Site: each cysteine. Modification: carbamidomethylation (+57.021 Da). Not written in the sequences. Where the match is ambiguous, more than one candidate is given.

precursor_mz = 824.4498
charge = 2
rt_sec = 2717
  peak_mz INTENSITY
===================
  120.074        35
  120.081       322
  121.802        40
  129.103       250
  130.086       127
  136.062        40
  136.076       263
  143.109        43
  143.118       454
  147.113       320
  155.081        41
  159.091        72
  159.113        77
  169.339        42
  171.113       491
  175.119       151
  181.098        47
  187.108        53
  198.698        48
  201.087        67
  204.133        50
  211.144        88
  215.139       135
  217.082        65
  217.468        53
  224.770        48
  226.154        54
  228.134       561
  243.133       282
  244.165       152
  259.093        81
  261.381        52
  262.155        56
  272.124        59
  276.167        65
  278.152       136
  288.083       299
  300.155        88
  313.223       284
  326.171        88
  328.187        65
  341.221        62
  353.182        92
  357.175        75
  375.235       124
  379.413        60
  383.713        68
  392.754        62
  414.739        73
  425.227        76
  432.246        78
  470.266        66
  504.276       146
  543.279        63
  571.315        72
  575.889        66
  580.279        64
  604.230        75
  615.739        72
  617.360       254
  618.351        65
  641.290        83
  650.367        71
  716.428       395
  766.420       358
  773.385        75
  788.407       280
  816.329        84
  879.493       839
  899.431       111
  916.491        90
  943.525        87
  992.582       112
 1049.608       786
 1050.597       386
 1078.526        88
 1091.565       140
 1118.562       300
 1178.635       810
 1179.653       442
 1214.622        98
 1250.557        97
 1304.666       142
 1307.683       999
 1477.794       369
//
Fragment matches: [(175.119, "y1"), (276.167, "y2"), (375.235, "y3"), (504.276, "y4"), (617.360, "y5"), (716.428, "y6"), (879.493, "y7"), (992.582, "y8"), (1049.608, "y9"), (1178.635, "y10"), (1307.683, "y11"), (1477.794, "y13"), (171.113, "b2"), (228.134, "b3"), (341.221, "b4"), (470.266, "b5"), (143.118, "a2"), (313.223, "a4"), (215.139, "int LE-CO"), (243.133, "int LE"), (259.093, "int EE"), (300.155, "int GLE"), (136.076, "imm. Y")]
Peptide: AVGLEEGLYVIEVTR, confident, 99%
Formula: C74H122N18O24 | Calculated monoisotopic mass: 1646.8879 Da | Precursor error: -1.8 ppm | Matched intensity: 53% | Bond coverage: 13 of 14 | Species: Homo sapiens

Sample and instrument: Sample origin: Homo sapiens. Sample conditions: run type: fraction series; strain: Hep3B; material: cells; health: hepatocellular carcinoma; method: Q Exactive, data-dependent LC-MS/MS; fraction: fraction 6. Fragmentation was carried out by HCD.